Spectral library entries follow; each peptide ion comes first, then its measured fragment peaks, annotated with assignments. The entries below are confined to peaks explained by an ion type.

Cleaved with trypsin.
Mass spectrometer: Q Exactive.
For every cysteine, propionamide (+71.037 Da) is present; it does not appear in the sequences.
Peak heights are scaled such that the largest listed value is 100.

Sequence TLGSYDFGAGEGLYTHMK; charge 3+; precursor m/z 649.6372
102.055 6 Imm-E
110.072 11 Imm-H
120.081 33 Imm-F
129.103 12 y1-H2O+
130.087 4 y1-NH3+
136.076 35 Imm-Y
143.118 11 int(LG-CO)
147.113 9 y1+
171.113 5 int(LG)
187.071 6 int(GE)
187.144 100 a2+
215.139 16 b2+
223.107 4 int(SY-CO)
251.102 4 int(SY)
258.146 4 int(LGS)
278.154 5 y2+
279.098 8 int(YD)
366.130 5 int(SYD)
415.212 11 y3+
423.151 7 int(GSYD)
516.262 10 y4+
679.323 13 y5+
849.431 16 y7+
978.475 4 y8+
1035.493 16 y9+
1106.533 6 y10+
1163.557 17 y11+
1310.626 5 y12+
Posterior probability: 99%

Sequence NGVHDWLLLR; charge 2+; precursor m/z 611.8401
110.072 100 Imm-H
144.077 14 a2+
158.092 8 y1-NH3+
159.092 30 Imm-W
172.072 70 b2+
175.119 48 y1+
253.094 32 int(HD)
254.114 8 b3-NH3+
271.141 24 b3+
271.177 9 y2-NH3+
288.204 11 y2+
401.287 15 y3+
408.199 8 b4+
476.773 78 y7++
514.373 18 y4+
603.330 17 precursor-NH3++
700.452 68 y5+
815.479 82 y6+
952.539 75 y7+
Posterior probability: 99%

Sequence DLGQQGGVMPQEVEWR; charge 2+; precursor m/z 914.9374
101.072 12 Imm-Q
159.092 17 Imm-W
175.119 17 y1+
186.088 14 int(GQ)
201.124 29 a2+
229.118 27 b2+
286.140 6 b3+
361.198 22 y2+
414.199 9 b4+
490.242 13 y3+
542.257 6 b5+
589.310 11 y4+
718.353 7 y5+
755.368 6 b8+
943.465 100 y7+
1074.505 57 y8+
1173.575 11 y9+
1230.599 20 y10+
1287.619 61 y11+
1398.650 15 y12-NH3+
1415.674 20 y12+
Posterior probability: 99%

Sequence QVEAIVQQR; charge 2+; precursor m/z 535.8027
101.072 28 a1+
102.056 29 Imm-E
175.119 100 y1+
200.140 39 a2+
286.150 34 y2-NH3+
303.179 26 y2+
340.151 30 b3-NH3+
431.238 22 y3+
526.800 26 precursor-H2O++
530.306 54 y4+
643.391 30 y5+
714.427 38 y6+
843.469 66 y7+
Posterior probability: 99%

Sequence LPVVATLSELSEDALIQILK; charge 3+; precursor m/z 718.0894
102.056 66 Imm-E
129.102 41 y1-H2O+
130.087 47 y1-NH3+
147.113 96 y1+
189.087 32 int(SE-CO)
197.129 43 int(PV)
199.071 51 int(SE-H2O)
211.144 36 b2+
217.082 64 int(SE)
242.149 56 int(IQ)
260.197 65 y2+
296.197 35 int(PVV)
310.212 39 b3+
332.109 49 int(SED)
355.235 57 int(LIQ)
367.234 36 int(PVVA)
373.282 42 y3+
501.341 76 y4+
563.357 56 b6-H2O+
581.367 46 b6+
614.425 100 y5+
676.447 33 b7-H2O+
727.508 57 y6+
798.546 52 y7+
892.514 55 b9-H2O+
910.527 58 b9+
913.574 75 y8+
1042.618 46 y9+
1129.651 63 y10+
Posterior probability: 99%